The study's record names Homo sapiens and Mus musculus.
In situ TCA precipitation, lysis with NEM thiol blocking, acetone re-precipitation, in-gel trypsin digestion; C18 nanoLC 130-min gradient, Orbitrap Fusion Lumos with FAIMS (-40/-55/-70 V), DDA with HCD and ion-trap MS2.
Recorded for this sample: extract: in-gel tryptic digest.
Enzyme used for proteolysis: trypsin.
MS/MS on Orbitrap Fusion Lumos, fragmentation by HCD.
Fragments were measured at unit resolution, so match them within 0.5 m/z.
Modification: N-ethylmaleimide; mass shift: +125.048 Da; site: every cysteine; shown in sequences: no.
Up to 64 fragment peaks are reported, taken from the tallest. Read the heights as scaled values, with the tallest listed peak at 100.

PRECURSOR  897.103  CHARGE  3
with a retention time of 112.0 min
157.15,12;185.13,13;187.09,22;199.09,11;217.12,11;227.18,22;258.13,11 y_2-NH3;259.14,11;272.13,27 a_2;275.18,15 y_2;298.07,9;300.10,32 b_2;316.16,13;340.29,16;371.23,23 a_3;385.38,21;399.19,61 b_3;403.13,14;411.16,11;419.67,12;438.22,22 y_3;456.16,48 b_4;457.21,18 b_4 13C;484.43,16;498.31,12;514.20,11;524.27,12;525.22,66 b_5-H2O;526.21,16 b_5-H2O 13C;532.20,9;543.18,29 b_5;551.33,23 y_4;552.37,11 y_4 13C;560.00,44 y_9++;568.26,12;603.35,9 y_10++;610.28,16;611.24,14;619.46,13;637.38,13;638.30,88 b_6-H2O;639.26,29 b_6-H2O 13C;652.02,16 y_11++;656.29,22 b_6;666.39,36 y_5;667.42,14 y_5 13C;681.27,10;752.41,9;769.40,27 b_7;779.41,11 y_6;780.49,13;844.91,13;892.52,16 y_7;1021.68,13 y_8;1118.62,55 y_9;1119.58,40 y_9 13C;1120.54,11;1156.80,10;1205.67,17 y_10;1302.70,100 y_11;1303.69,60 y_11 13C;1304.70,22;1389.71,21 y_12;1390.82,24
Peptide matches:
1. CAVGSILSEGEESPSPELIDLYQK, probability 99%
PTMs: only the fixed ones | Chemical formula: C117H185N27O43S | Calculated mass: 2688.2840 Da | Matched intensity: 70% | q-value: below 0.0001 | Species: Homo sapiens | Neutral mass: 2688.287 Da